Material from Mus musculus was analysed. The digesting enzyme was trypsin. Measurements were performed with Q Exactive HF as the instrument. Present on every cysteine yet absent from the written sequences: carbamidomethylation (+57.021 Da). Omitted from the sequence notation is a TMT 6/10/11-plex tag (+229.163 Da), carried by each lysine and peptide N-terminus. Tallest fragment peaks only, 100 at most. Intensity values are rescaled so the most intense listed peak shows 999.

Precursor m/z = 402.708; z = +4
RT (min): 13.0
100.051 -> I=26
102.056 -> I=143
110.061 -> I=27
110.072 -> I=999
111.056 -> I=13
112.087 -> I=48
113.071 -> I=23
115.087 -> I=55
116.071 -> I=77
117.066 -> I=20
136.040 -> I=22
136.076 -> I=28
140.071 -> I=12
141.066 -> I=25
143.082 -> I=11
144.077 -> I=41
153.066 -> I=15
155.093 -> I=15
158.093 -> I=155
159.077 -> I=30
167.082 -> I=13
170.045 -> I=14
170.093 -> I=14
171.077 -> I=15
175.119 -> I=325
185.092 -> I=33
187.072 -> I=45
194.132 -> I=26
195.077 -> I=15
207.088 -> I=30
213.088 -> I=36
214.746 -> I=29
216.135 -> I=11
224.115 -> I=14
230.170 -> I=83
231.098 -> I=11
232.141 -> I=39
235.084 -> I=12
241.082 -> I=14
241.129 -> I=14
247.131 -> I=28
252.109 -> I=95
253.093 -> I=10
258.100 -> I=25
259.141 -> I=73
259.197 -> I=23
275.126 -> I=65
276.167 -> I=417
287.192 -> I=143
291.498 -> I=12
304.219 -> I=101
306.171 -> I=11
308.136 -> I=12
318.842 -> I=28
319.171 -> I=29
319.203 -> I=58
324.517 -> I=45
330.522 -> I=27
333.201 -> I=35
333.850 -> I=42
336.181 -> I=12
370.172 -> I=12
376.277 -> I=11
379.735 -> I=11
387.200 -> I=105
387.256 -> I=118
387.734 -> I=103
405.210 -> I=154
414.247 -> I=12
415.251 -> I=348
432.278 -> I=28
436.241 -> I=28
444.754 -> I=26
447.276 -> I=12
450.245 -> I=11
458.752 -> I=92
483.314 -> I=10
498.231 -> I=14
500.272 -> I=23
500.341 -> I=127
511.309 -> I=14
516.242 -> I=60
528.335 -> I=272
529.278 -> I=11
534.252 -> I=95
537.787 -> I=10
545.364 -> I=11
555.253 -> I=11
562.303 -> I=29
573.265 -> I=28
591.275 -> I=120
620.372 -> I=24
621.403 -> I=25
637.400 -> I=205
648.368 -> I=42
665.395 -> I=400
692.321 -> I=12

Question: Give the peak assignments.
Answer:
175.119,y1+
276.167,y2+
405.210,y3+
534.252,y4+
591.275,y5+
692.321,y6+
287.192,b1+
415.251,b2+
528.335,b3+
665.395,b4+
333.201,b4++
458.752,b6++
306.171,b6+++
537.787,b8++
158.093,y1-NH3+
259.141,y2-NH3+
387.200,y3-H2O+
516.242,y4-H2O+
573.265,y5-H2O+
511.309,b3-NH3+
648.368,b4-NH3+
500.272,b7-H2O++
529.278,b8-NH3++
259.197,a1+
387.256,a2+
500.341,a3+
637.400,a4+
141.066,TG-H2O internal
159.077,TG internal
187.072,GE internal
213.088,ET-H2O internal
224.115,HN-CO internal
231.098,ET internal
247.131,HH-CO internal
252.109,HN internal
275.126,HH internal
102.056,imm. E
110.072,imm. H
112.087,imm. R-NH3
230.170,whole tag

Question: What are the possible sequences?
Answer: GQLHHNTGEETR
How sure: confident
Also possible: -

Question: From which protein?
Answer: Alkaline phosphatase, tissue-nonspecific isozyme (Alpl, P09242), residues 75 to 86; number of other genes with the same peptide: 1.

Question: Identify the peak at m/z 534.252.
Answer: m/z: 534.252 | Ion: y4+ | Description: the last 4 residues (EETR), charge 1+